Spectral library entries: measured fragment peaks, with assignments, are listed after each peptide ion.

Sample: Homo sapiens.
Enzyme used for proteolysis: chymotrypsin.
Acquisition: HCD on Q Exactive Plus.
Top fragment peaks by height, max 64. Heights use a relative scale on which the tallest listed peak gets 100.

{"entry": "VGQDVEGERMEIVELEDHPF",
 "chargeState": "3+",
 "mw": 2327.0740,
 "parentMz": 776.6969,
 "ions": [[101.0711,40,"imm Q"],[102.0552,6,"imm E"],[110.0713,67,"imm H"],[129.1021,13,"a2"],[157.0968,25,"b2"],[174.1233,10],[186.0871,15,"internal-GQ"],[201.1226,6,"internal-VE-CO"],[225.0980,9,"internal-DH-CO"],[229.1178,9,"internal-VE"],[235.1186,6,"internal-HP"],[244.0922,15,"internal-QD"],[253.0927,8,"internal-DH"],[257.1602,7,"a3"],[263.1383,100,"y2"],[284.0865,9],[285.1550,22,"b3"],[301.1134,26,"internal-GQD"],[355.1601,6],[372.1871,7,"a4"],[382.1340,6,"internal-EDH"],[382.1822,12],[383.1521,7,"b4-NH3"],[400.1843,40,"b4"],[454.2302,11],[471.2545,12,"a5"],[495.2193,7,"internal-LEDH"],[499.2500,6,"b5"],[515.2238,14,"y4"],[596.2667,6],[615.7734,14,"b11^2+"],[624.2586,9],[644.2657,15,"y5"],[672.3138,7,"b12^2+"],[718.6639,11],[723.3260,8],[732.2949,6],[757.3494,25,"y6"],[757.8672,6,"y12^2+"],[784.3533,8],[850.8983,34,"y14^2+"],[868.3810,7,"y7-H2O"],[877.9001,7],[886.3911,29,"y7"],[891.4009,8],[906.4136,8,"y15-H2O^2+"],[915.4199,52,"y15^2+"],[944.4493,7],[964.9539,33,"b17^2+"],[970.4485,8,"b9"],[983.9440,9],[985.4587,23,"y8"],[1022.4686,46,"y17^2+"],[1057.4136,6],[1077.9879,6,"y18-NH3^2+"],[1086.4977,9,"y18^2+"],[1098.5299,9],[1106.4985,11,"y19-NH3^2+"],[1115.0072,49,"y19^2+"],[1230.5410,12,"b11"],[1343.6244,8,"b12"],[1430.6460,8],[1529.7156,6],[1644.7434,8]]}
ID confidence: 99%